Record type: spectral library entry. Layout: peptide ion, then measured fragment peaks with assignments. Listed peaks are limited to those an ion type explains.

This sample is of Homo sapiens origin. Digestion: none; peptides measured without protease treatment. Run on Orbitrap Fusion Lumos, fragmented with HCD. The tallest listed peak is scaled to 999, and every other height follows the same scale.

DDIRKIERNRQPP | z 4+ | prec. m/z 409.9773
[112.087,68] immonium R-17
[116.071,91] y1
[203.066,88] a2
[213.123,255] y2
[231.061,68] b2
[352.463,137] y11^4
[352.714,88] y11^4 iso1
[381.220,112] y12^4
[381.471,73] y12^4 iso1
[384.215,66] y6^2
[398.288,79] int IRK
[405.475,64] prec-18^4
[405.721,83] prec-17^4
[431.921,174] y10^3
[448.738,346] y7^2
[469.616,999] y11^3
[505.281,274] y8^2
[507.958,564] y12^3
[569.329,129] y9^2
Match confidence: very high

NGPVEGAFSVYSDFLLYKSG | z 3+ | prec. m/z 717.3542
[120.081,707] immonium F
[136.076,999] immonium Y
[163.071,253] y2
[291.166,455] y3
[292.165,422] int YK
[348.118,76] int YSD-18
[350.134,105] int SDF
[351.166,63] b4-17
[366.129,109] int YSD
[368.192,85] b4
[376.185,65] int DFL
[405.249,65] int LYK
[454.229,362] y4
[463.220,91] int SDFL
[497.234,85] b5
[567.313,263] y5
[608.266,123] b7-17
[625.294,104] b7
[680.400,167] y6
[755.337,114] b8-17
[772.363,105] b8
[827.472,92] y7
[841.383,255] b9-18
[859.392,129] b9
[940.452,191] b10-18
[942.501,109] y8
[958.463,179] b10
[1029.523,201] y9
[1192.589,174] y10
[1323.583,190] b13
Match confidence: very high